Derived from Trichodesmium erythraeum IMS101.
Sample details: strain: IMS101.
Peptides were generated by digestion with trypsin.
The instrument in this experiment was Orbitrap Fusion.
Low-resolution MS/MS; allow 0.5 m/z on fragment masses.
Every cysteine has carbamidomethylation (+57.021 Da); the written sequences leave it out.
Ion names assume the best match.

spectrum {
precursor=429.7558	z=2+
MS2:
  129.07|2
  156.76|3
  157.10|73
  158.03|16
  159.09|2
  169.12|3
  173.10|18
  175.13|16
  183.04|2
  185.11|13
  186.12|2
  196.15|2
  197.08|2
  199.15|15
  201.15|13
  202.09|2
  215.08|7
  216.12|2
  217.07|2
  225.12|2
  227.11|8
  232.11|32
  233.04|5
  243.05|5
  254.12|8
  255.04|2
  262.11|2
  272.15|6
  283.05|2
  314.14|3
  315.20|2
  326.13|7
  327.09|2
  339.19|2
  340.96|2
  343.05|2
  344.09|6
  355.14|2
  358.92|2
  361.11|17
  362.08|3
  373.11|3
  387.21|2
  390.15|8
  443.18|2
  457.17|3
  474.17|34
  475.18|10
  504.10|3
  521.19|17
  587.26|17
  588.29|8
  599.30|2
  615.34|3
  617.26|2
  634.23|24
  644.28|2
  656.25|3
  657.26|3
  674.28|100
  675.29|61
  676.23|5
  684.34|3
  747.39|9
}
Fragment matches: y1 175.13, y2 232.11, y3 361.11, y4 474.17, y5 587.26, y6 674.28, b2 185.11, b3 272.15, b7 684.34, y2-NH3 215.08, y3-H2O 343.05, y3-NH3 344.09, y4-NH3 457.17, y6-NH3 657.26, b3-H2O 254.12, a2 157.10, a6 599.30, y3 isotope 362.08, y4 isotope 475.18, y5 isotope 588.29
Likeliest peptide: AISLIEGR
Confidence: 99%
Modified residues: none
Formula: C37H67N11O12
Error: -0.0 ppm
Explained intensity: 57%
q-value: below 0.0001
Protein: Cyanophycin synthetase (Tery_1965, Q113V7)
Residues: 869-876
Taxon: Trichodesmium erythraeum
Measured neutral mass: 857.497 Da